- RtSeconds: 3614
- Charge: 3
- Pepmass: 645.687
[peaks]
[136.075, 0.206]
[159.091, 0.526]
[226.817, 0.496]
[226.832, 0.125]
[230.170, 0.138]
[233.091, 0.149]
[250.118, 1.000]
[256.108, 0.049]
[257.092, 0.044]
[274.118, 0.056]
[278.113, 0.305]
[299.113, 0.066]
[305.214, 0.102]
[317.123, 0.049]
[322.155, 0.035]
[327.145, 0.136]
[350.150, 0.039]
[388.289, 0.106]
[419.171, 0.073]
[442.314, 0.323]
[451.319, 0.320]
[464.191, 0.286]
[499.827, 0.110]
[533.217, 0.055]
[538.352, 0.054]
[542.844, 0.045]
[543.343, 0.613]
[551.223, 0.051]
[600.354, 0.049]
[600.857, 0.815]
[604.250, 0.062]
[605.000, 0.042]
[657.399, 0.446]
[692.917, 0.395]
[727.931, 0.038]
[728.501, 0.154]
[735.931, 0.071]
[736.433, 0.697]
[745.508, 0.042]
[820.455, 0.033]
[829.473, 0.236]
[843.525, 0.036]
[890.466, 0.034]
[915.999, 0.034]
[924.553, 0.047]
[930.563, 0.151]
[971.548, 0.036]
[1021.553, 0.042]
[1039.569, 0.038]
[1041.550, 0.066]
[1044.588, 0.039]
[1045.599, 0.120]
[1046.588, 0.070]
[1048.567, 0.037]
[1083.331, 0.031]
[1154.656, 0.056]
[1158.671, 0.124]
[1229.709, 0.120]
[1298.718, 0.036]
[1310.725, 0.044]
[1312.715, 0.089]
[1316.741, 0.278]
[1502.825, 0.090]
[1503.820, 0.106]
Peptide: NYWSALDSDK[+304.2071]K[+304.2071] - 0.99
Formula: C75[13C]14H137N17[15N]4O26 | Calculated monoisotopic mass: 1934.0395 Da | Intensity explained: 65% | Cleavages seen: 9 of 10 | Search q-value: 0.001 | Order not shown by the fragments: N1-Y2
Annotated peaks: a2 (250.118), y5++ (600.857), y8++ (736.433), y4++ (543.343), immonium W (159.091), y6++ (657.399), y7++ (692.917), y2++ (442.314), y1 (451.319), b2 (278.113), b3 (464.191), y9++ (829.473), immonium Y (136.075), y3++ (499.827), tag ion (305.214), b5-H2O (604.250), internal-WS (274.118), b4-H2O (533.217), b4 (551.223), internal-WS-H2O (256.108), internal-YW (350.150), internal-YW-CO (322.155)

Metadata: Digested with trypsin. The experiment used Orbitrap Fusion Lumos as its mass spectrometer.